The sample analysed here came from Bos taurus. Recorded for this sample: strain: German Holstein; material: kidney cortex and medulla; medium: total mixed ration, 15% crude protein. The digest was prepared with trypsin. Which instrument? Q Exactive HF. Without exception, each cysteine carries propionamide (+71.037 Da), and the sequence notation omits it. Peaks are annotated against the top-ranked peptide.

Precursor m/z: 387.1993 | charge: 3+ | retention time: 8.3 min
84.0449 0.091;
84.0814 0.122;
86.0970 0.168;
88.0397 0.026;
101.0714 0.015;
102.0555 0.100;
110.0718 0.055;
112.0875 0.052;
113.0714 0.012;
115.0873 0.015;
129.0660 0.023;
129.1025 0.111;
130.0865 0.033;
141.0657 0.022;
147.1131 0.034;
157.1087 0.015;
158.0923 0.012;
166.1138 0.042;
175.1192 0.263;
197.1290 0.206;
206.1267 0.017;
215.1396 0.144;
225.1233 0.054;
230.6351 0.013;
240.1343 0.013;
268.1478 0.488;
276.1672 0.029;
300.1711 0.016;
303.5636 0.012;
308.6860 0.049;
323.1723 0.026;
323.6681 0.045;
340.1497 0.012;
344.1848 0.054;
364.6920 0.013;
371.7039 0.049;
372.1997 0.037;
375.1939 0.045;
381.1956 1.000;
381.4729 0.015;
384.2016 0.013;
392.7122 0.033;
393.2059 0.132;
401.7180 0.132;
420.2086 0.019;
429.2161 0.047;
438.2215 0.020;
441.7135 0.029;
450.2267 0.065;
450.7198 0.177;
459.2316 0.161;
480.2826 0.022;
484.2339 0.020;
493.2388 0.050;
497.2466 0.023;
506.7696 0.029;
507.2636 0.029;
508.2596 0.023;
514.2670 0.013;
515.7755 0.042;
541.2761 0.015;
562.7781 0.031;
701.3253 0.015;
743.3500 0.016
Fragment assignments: y1 +R = 175.12 | y2^2 +R = 166.11 | y3^2 +E = 230.64 | y4^2 +R = 308.69 | y6^2 +GE = 401.72 | y6^3 = 268.15 | y7^2 +D = 459.23 | y8^2 +L = 515.78 | y8^3 = 344.18 | b8^2 = 493.24 | y1-H2O = 157.11 | y1-NH3 = 158.09 | y4-NH3^2 = 300.17 | y5-NH3^2 = 364.69 | y6-H2O^2 = 392.71 | y6-NH3^2 = 393.21 | y7-H2O^2 = 450.23 | y7-NH3^2 = 450.72 | y8-H2O^2 = 506.77 | y8-NH3^2 = 507.26 | b2-H2O = 225.12 | b3-H2O = 340.15 | b8-H2O^2 = 484.23 | a1 = 102.06 | a2 = 215.14 | parent-H2O^3 = 381.20 | imm E-H2O = 84.04 | imm L/I = 86.10 | imm D = 88.04 | imm R-NH3 = 112.09
Candidates, best first:
#1 ELDGERERR (secure)
Mods: none; Calculated mass: 1158.5741 Da; Protein: Tropomyosin 4 (TPM4, A0A3Q1MLV0); Location: 34-42; Neutral mass: 1158.576 Da; Residues whose order the peaks leave open: G4-E5